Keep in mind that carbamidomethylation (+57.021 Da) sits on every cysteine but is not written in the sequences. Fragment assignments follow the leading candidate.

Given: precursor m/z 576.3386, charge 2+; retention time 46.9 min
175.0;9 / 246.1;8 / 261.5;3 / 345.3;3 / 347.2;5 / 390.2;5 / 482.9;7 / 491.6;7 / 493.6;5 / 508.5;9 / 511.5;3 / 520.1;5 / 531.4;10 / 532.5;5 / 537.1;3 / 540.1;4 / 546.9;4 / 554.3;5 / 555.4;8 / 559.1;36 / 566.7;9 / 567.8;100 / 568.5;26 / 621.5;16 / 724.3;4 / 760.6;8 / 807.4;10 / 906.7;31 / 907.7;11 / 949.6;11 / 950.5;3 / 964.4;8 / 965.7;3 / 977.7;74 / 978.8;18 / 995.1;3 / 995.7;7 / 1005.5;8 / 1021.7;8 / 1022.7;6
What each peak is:
  175.0 y1
  246.1 y2
  345.3 y3
  347.2 a4
  508.5 y4
  520.1 y9++
  531.4 b5
  567.8 precursor-H2O++
  621.5 y5
  760.6 y6-NH3
  807.4 b7
  906.7 b8
  907.7 b8 isotope
  949.6 a9
  977.7 b9
  978.8 b9 isotope
  1021.7 y9-NH3
  1022.7 y9-NH3 isotope
Peptide call: LGGFRLYVAR
Reliability: 0.99
Modified residues: none | Molecular formula: C54H86N16O12 | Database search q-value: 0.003

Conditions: The analysed material came from Arabidopsis thaliana. Recorded for this sample: material: leaf; time: 6 weeks after germination; medium: soil, short-day; extract: Strep-Tactin XT affinity pull-down eluate. Enzymatic digestion was performed using trypsin. Fragmentation by CID; spectra measured on Q Exactive HF. Fragment m/z values are accurate only to about 0.5.